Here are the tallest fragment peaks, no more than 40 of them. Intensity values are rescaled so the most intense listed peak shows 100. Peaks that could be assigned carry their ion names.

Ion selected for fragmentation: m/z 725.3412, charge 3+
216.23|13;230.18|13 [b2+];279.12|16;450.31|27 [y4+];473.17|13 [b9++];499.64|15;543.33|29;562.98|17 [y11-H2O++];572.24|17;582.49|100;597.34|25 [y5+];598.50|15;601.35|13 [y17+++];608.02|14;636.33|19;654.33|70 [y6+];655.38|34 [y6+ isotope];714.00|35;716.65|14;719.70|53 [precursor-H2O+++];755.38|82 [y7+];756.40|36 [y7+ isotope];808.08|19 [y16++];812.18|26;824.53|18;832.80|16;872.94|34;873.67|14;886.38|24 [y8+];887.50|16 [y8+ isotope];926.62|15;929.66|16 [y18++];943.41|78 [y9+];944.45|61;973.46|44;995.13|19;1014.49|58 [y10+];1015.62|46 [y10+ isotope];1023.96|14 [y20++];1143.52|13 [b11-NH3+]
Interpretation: QTSGWKEGASQAGMTGFGAFR
Chance of being right: 99%
Mods: none | Calculated mass: 2173.0011 Da | Error: +0.3 ppm | Explained intensity: 56% | Backbone bonds with an ion: 13 of 20 | From protein: Calponin-like protein OV9M (clik-1, Q23050) | Measured neutral mass: 2173.002 Da

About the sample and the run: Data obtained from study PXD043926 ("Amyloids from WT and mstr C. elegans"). The sample was taken from Caenorhabditis elegans. Sample details: strain: N2; genotype: wild type; material: whole worms; time: young adult; extract: amyloid enrichment (water-recovered, NaCl-precipitated insoluble fraction). Cleavage enzyme: trypsin. Instrument used: Orbitrap Fusion Lumos. Fragmentation used: HCD. Low-resolution MS/MS; allow 0.5 m/z on fragment masses.